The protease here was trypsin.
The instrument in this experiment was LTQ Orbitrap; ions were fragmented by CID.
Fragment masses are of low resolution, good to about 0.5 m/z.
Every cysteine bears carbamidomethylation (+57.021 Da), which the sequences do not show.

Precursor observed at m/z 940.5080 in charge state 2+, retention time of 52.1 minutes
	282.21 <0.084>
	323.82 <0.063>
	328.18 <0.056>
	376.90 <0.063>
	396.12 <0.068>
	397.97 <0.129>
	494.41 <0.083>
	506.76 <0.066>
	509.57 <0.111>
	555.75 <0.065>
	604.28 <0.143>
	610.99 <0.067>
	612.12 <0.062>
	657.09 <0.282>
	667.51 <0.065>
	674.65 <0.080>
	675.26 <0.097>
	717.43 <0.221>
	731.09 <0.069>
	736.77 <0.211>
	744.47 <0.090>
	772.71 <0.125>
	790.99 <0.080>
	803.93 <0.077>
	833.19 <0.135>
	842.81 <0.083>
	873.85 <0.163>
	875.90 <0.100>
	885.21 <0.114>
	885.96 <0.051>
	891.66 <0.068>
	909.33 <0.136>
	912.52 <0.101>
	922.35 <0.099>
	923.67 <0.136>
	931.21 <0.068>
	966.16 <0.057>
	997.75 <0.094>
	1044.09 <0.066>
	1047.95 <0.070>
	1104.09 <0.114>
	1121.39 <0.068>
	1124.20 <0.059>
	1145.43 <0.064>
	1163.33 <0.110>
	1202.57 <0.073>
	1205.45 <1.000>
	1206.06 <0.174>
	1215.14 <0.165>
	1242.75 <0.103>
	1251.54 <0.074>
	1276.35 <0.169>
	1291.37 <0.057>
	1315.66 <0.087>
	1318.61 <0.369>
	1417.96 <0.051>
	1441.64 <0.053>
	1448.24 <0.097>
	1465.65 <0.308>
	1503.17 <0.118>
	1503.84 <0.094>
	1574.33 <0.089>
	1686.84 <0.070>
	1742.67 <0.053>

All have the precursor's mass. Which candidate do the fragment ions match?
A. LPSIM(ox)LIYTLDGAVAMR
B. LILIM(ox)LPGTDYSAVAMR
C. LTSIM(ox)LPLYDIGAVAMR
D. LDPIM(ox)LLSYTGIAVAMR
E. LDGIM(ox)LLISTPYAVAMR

LTSIM(ox)LPLYDIGAVAMR, option C. Matches (b and y ions) = 4 for A, 4 for B, 13 for C, 5 for D and 6 for E.

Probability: 0.99
Annotated peaks: 376.90 y3, 604.28 y6, 717.43 y7, 1205.45 y11, 1318.61 y12, 1465.65 y13, 833.19 y15²⁺, 675.26 b6, 885.21 b8, 1163.33 b10, 1276.35 b11, 1503.84 b14, 657.09 b6-H2O, 1145.43 b10-H2O, 1315.66 b12-H2O, 744.47 a7